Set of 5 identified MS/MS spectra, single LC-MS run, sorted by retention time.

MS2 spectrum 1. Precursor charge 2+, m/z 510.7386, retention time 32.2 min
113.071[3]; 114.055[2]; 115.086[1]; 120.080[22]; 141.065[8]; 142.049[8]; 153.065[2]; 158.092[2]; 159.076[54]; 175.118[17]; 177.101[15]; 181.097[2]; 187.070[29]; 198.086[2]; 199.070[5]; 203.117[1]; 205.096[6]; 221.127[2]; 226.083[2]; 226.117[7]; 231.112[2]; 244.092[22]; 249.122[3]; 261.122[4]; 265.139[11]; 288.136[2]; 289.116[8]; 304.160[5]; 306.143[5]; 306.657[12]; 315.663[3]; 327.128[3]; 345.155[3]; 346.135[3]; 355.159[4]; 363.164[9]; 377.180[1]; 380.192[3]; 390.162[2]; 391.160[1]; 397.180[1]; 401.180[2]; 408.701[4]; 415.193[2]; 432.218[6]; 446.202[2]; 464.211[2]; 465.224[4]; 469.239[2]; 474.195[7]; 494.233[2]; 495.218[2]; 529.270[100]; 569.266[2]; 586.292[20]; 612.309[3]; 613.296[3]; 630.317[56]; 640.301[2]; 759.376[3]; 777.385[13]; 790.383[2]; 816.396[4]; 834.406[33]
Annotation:
175.118 → y1 +R
304.160 → y2 +E
432.218 → y3 +Q
529.270 → y4 +P
265.139 → y4^2
630.317 → y5 +T
315.663 → y5^2
777.385 → y6 +F
834.406 → y7 +G
187.070 → b2 +N(+0.98)A
244.092 → b3 +G
391.160 → b4 +F
158.092 → y1-17
415.193 → y3-17
612.309 → y5-18
613.296 → y5-17
306.657 → y5-18^2
759.376 → y6-18
380.192 → y6-18^2
816.396 → y7-18
408.701 → y7-18^2
226.083 → b3-18
474.195 → b5-18
159.076 → a2
363.164 → a4
177.101 → int GF-28
205.096 → int GF
221.127 → int FT-28
226.117 → int PQ
231.112 → int FT-18
249.122 → int FT
306.143 → int GFT
355.159 → int PQE
377.180 → int AGFT
120.080 → imm. F
Proposed peptides:
1. N(+0.98)AGFTPQER	0.99
Observed mass: 1019.463 Da

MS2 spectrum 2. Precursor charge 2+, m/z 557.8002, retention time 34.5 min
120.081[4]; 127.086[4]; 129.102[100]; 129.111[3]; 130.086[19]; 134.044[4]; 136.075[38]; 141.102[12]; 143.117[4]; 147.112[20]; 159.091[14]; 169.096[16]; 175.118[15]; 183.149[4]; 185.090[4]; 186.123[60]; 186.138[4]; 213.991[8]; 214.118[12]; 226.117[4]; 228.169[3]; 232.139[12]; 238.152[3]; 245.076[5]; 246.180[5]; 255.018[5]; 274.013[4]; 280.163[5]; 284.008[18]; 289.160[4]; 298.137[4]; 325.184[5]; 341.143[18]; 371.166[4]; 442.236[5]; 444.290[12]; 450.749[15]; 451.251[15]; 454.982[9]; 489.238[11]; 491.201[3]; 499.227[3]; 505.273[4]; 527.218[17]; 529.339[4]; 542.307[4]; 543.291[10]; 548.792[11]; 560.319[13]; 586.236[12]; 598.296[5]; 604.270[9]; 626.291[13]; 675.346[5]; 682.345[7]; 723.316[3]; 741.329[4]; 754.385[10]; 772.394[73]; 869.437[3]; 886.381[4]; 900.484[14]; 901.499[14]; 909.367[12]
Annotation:
147.112 → y1 +K
246.180 → y2 +V
560.319 → y4 +QW
675.346 → y5 +D
772.394 → y6 +P
900.484 → y7 +K
450.749 → y7^2
214.118 → b2 +NV
682.345 → b6
129.102 → y1-18
130.086 → y1-17
228.169 → y2-18
542.307 → y4-18
543.291 → y4-17
754.385 → y6-18
442.236 → y7-17^2
325.184 → b3-17
186.123 → a2
548.792 → parent-17^2
341.143 → int PDQ
527.218 → int PDQW
626.291 → int PDQWV
159.091 → imm. W
451.251 → y7^2 M+1
Proposed peptides:
1. NVKPDQWVK with an M+1 precursor	0.90
Observed mass: 1113.586 Da (M+1 peak)

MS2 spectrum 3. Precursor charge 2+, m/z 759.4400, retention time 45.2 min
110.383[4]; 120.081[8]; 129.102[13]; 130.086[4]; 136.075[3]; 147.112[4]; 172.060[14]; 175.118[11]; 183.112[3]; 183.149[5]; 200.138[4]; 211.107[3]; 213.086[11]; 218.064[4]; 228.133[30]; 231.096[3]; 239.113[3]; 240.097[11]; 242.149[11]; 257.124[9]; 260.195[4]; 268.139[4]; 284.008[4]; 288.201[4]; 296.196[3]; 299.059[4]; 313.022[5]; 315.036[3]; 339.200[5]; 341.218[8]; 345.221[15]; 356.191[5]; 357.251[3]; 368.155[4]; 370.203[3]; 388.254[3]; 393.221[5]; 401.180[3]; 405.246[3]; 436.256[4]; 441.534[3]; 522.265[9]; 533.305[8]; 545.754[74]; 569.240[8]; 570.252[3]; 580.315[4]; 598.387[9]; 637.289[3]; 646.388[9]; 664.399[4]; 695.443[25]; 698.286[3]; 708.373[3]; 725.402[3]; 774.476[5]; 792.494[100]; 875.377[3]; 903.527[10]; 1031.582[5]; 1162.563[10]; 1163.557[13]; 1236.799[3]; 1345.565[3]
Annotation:
147.112 → y1 +K
260.195 → y2 +I
388.254 → y3 +Q
598.387 → y5 +PL
695.443 → y6 +P
792.494 → y7 +P
228.133 → b2 +IN
341.218 → b3 +L
129.102 → y1-18
130.086 → y1-17
903.527 → y8-17
1031.582 → y9-17
211.107 → b2-17
200.138 → a2
339.200 → int PLQ
356.191 → int NLQ
405.246 → int PPPL
436.256 → int PPLQ
533.305 → int PPPLQ
646.388 → int PPPLQI
Proposed peptides:
1. INLQQQPPPLQIK with an M+1 precursor	0.85
Observed mass: 1516.865 Da (M+1 peak)

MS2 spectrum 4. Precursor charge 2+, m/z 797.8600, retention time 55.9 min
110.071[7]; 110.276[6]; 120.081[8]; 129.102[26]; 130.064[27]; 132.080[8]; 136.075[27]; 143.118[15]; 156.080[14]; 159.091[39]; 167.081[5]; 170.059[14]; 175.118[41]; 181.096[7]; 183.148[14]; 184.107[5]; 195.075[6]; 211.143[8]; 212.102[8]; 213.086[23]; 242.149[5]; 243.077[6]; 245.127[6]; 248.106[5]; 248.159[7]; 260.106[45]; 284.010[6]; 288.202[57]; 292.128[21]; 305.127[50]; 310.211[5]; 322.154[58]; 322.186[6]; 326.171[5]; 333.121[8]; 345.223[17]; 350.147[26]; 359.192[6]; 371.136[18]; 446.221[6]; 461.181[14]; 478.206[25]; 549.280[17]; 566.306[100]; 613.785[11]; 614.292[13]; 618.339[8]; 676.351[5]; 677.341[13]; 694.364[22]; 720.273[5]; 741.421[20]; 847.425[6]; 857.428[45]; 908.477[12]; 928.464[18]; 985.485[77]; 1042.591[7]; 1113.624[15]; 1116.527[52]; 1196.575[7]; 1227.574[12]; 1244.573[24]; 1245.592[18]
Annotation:
175.118 → y1 +R
322.186 → y2 +F
566.306 → y4 +PF
694.364 → y5 +Q
857.428 → y6 +Y
928.464 → y7 +A
985.485 → y8 +G
1116.527 → y9 +M
1244.573 → y10 +Q
350.147 → b2 +WY
478.206 → b3 +Q
549.280 → y4-17
677.341 → y5-17
461.181 → b3-17
720.273 → b6-17
322.154 → a2
245.127 → int PF
260.106 → int QM
292.128 → int YQ
120.081 → imm. F
136.075 → imm. Y
159.091 → imm. W
Proposed peptides:
1. WYQMGAYQPFFR with an M+1 precursor	0.90
Observed mass: 1593.705 Da (M+1 peak)

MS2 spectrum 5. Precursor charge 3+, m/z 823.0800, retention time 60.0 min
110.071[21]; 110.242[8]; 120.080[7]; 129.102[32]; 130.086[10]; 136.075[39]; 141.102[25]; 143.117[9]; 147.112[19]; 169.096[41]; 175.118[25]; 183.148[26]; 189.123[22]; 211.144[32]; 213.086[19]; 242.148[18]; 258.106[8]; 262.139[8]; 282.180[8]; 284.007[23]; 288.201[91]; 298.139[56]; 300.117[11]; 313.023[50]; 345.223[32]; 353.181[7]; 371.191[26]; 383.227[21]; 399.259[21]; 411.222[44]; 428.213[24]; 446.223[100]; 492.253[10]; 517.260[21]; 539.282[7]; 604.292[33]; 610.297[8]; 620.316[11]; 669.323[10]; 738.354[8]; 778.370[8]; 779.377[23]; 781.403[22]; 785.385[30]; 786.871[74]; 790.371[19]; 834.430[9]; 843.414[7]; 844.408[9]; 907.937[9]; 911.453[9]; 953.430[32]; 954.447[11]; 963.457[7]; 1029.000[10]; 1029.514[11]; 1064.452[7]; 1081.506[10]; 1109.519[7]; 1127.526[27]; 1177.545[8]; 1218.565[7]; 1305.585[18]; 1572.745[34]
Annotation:
147.112 → y1 +K
262.139 → y2 +D
446.223 → y4 +PS
517.260 → y5 +A
604.292 → y6 +S
790.371 → y7 +W
953.430 → y8 +Y
1305.585 → y11 +SHQ
738.354 → y13^2 +GL
1572.745 → y14 +P
786.871 → y14^2
843.414 → y15^2 +L
907.937 → y16^2 +E
211.144 → b2 +LP
282.180 → b3 +A
411.222 → b4 +E
781.403 → b7 +LQE
129.102 → y1-18
130.086 → y1-17
428.213 → y4-18
963.457 → y17-17^2
183.148 → a2
383.227 → a4
141.102 → int PA-28
169.096 → int PA
242.148 → int LQ
258.106 → int QE
298.139 → int PAE
300.117 → int PSD
353.181 → int ELQ-18
371.191 → int ELQ
492.253 → int PGLSH
539.282 → int PAELQ
620.316 → int PGLSHQ
110.071 → imm. H
136.075 → imm. Y
Proposed peptides:
1. LPAELQELPGLSHQYWSAPSDK with an M+1 precursor	0.90
Observed mass: 2466.218 Da (M+1 peak)

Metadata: The sample material stems from Homo sapiens. enzyme=trypsin. Method used for fragmentation: HCD.